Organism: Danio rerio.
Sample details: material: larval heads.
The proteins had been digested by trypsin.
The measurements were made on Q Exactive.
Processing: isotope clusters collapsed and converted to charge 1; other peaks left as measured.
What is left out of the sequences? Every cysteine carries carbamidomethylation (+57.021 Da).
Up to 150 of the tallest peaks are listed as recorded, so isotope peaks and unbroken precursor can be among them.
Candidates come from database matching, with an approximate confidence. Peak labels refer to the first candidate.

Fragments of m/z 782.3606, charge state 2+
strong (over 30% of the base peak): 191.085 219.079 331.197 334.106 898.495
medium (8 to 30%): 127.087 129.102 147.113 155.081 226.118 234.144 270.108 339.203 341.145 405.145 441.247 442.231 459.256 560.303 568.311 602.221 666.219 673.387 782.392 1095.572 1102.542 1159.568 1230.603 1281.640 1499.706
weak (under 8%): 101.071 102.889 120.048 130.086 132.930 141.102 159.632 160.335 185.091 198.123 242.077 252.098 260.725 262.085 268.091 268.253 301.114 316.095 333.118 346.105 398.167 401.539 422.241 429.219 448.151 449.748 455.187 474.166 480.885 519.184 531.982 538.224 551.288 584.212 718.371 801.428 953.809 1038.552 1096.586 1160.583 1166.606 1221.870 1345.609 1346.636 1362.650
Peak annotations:
ion	m/z
y1	147.113
y2	234.144
y3	331.197
y4	459.256
y5	560.303
y6	673.387
y8	898.495
y8(2+)	449.748
y10	1102.542
y11	1159.568
y12	1230.603
b2	219.079
b3	334.106
b4	405.145
b6	519.184
b7	666.219
y1-18	129.102
y1-17	130.086
y4-18	441.247
y4-17	442.231
y10-64	1038.552
y11-64	1095.572
y12-64	1166.606
y13-64	1281.640
b2-64	155.081
b3-64	270.108
b3-18	316.095
b4-64	341.145
b5-64	398.167
b6-64	455.187
b7-64	602.221
a1	120.048
a2	191.085
internal PS	185.091
internal PQ-28	198.123
internal PQ	226.118
internal GGM[+15.9949]	262.085
internal DAGG	301.114
internal PQL	339.203
internal PQLTQ	568.311
immonium Q	101.071
Peptide: M[+15.9949]ADAGGM[+15.9949]PQLTQPSK, probability 99%
Modified residues: oxidation on M1 and oxidation on M7
Chemical formula: C63H106N18O24S2
Calculated monoisotopic mass: 1562.7069 Da
Precursor error: -0.1 ppm
Intensity explained: 81%
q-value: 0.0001
Source protein: Protein NDRG2 (ndrg2, Q5PR98)
Location: 286-300
Organism: Danio rerio